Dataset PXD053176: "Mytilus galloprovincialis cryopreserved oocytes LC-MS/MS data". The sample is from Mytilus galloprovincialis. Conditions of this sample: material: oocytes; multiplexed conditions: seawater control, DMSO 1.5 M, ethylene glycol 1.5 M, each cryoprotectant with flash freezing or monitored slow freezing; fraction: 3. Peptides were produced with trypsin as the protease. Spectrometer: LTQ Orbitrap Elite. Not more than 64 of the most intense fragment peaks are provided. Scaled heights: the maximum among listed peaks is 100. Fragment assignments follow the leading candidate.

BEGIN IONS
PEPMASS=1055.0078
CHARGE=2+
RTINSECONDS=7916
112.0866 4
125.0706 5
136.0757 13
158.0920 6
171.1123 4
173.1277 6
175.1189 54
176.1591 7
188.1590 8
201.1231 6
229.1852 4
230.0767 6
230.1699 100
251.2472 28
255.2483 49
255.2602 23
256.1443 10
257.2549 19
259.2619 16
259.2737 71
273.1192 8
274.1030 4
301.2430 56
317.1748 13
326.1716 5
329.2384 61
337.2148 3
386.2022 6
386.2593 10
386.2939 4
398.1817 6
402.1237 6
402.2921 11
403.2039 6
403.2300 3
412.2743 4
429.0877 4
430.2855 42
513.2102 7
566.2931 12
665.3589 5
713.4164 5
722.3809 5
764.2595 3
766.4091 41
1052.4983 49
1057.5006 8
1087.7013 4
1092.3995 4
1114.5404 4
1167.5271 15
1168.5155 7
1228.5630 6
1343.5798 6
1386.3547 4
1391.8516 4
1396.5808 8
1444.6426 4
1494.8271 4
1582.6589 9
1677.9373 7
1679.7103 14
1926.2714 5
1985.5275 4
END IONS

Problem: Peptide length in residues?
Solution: Residue count: 17.

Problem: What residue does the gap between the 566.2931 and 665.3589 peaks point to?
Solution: Here the gap is 99.0658, a match for valine (V) with its residue mass of 99.0684.

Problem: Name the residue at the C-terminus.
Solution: R, arginine.

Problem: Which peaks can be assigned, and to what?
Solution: y1 at 175.1189, y3 at 403.2300, y4 at 566.2931, y5 at 665.3589, y6 at 766.4091, y10 at 1052.4983, y11 at 1167.5271, y13 at 1396.5808, y14 at 1582.6589, y15 at 1679.7103, b1 at 329.2384, b2 at 430.2855, b4 at 713.4164, b7 at 1057.5006, b8 at 1114.5404, b10 at 1228.5630, b12 at 1444.6426, y1-NH3 at 158.0920, y2-NH3 at 273.1192, y3-NH3 at 386.2022, b2-H2O at 412.2743, a1 at 301.2430, a2 at 402.2921, TV-CO internal at 173.1277, TV internal at 201.1231, ND internal at 230.0767, GN(+0.98)T internal at 274.1030, PWN internal at 398.1817, NDDG internal at 402.1237, PWND internal at 513.2102, imm(R-NH3) at 112.0866, imm(Y) at 136.0757, intact tag at 230.1699

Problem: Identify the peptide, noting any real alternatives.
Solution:
1) (+229.16)-VTPWNDDGGGN(+0.98)TVYLDR (0.99)

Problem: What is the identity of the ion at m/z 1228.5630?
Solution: At m/z 1228.5630 the ion is b10, which denotes the first 10 residues (VTPWNDDGGG), charge 1+.

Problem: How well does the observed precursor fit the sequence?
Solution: Using the theoretical m/z of 1055.0080, one obtains an error of -0.1 ppm.